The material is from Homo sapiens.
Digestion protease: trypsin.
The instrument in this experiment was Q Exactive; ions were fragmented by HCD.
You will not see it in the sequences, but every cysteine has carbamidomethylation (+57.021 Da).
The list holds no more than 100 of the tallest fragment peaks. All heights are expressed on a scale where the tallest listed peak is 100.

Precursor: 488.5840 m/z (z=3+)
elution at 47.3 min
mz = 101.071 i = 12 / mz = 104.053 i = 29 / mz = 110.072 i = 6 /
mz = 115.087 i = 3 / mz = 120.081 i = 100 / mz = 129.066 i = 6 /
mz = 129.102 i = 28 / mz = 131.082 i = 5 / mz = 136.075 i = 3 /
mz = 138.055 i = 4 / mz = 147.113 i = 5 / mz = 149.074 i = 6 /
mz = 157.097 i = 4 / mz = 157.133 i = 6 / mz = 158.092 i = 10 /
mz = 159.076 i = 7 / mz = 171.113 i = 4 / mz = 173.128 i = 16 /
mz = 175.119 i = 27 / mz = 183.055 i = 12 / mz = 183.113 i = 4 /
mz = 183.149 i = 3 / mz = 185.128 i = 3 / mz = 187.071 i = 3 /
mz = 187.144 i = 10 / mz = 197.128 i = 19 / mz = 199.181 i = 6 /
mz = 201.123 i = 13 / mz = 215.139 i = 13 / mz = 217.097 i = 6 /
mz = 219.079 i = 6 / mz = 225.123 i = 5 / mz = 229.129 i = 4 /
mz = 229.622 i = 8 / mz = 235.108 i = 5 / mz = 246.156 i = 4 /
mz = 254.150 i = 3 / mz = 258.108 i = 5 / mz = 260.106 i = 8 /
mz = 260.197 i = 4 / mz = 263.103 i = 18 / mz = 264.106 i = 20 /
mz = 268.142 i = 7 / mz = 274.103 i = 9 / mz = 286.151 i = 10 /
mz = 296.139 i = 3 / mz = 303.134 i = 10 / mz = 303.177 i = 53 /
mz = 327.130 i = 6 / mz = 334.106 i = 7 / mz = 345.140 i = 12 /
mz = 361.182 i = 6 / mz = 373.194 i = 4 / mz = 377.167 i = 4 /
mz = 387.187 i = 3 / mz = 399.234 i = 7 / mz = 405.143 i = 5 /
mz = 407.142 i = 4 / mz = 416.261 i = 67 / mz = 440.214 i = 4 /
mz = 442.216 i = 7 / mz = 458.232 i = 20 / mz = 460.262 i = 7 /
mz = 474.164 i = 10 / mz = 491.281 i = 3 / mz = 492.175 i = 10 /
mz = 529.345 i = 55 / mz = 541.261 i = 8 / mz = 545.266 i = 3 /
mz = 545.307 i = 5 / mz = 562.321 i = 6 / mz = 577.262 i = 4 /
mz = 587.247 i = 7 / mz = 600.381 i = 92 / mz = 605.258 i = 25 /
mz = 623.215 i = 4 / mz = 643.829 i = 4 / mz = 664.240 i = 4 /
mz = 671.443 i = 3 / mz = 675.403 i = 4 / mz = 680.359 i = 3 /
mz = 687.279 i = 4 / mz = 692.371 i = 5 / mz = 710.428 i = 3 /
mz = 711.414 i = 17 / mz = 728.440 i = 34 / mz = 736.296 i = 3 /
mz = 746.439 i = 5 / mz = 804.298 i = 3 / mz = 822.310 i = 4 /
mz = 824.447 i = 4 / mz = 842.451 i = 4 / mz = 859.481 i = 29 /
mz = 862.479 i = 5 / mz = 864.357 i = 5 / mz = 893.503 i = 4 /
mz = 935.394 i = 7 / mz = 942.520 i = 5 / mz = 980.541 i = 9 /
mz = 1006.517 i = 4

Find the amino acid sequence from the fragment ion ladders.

The precursor, m/z 488.5840 with charge state 3+, has neutral mass 1462.730 Da.

In the y series, reading runs from the C-terminus and begins at water plus a proton (19.018):
y1 175.119: +156.101 = R
y2 246.156: +71.037 = A
y3 303.177: +57.021 = G
y4 416.261: +113.084 = L/I
y5 529.345: +113.084 = L/I
y6 600.381: +71.036 = A
y7 728.440: +128.059 = Q
y8 859.481: +131.041 = M
y9 1006.517: +147.036 = M(+15.99)
MH+ exceeds the last y ion by 457.22, corresponding to a gap (residues unknown)

The b ladder begins at 1.007 (a proton) and is read from the N-terminus:
b2 201.123: +200.116 = a gap (could be L/I + S, or T + V, in either order)
b? 387.187: +186.064 = a gap (could be W, or A + D, or E + G, in either order)
b? 605.258: +218.071 = a gap (could be A + M(+15.99), or M + S, in either order)
b? 736.296: +131.038 = M
b? 864.357: +128.061 = Q
b? 935.394: +71.037 = A

From b 387.187, y 1006.517 and the neutral mass: 71.04 = A

That gives <200.116><186.064>AM(ox)MQALLGAR; these steps do not settle the rest. Read L as L or I.

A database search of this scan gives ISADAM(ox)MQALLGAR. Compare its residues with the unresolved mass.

200.116 Da is IS, whose residues add up to 200.116.
186.064 Da is AD, whose residues add up to 186.064.
The peptide's calculated mass is 1462.727 Da.

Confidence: 0.99
Marked peaks:
* 101.071 = Q immonium
* 104.053 = M immonium
* 129.066 = int GA
* 131.082 = int SA-CO
* 157.133 = int AL-CO
* 158.092 = y(1)-NH3
* 159.076 = int SA
* 171.113 = int LG
* 173.128 = a(2)
* 175.119 = y(1)
* 183.113 = b(2)-H2O
* 185.128 = int AL
* 187.071 = int AD
* 201.123 = b(2)
* 219.079 = int AM(ox)
* 229.129 = y(2)-NH3
* 246.156 = y(2)
* 254.150 = b(3)-H2O
* 258.108 = int ADA
* 260.106 = int MQ
* 274.103 = int SAD
* 286.151 = y(3)-NH3
* 303.177 = y(3)
* 334.106 = int DAM(ox)
* 345.140 = int SADA
* 387.187 = b(4)
* 399.234 = y(4)-NH3
* 405.143 = int ADAM(ox)
* 407.142 = int M(ox)MQ
* 416.261 = y(4)
* 440.214 = b(5)-H2O
* 529.345 = y(5)
* 541.261 = b(6)-CH4SO
* 577.262 = a(6)
* 587.247 = b(6)-H2O
* 600.381 = y(6)
* 605.258 = b(6)
* 711.414 = y(7)-NH3
* 728.440 = y(7)
* 736.296 = b(7)
* 842.451 = y(8)-NH3
* 859.481 = y(8)
* 864.357 = b(8)
* 935.394 = b(9)
* 942.520 = y(9)-CH4SO
* 1006.517 = y(9)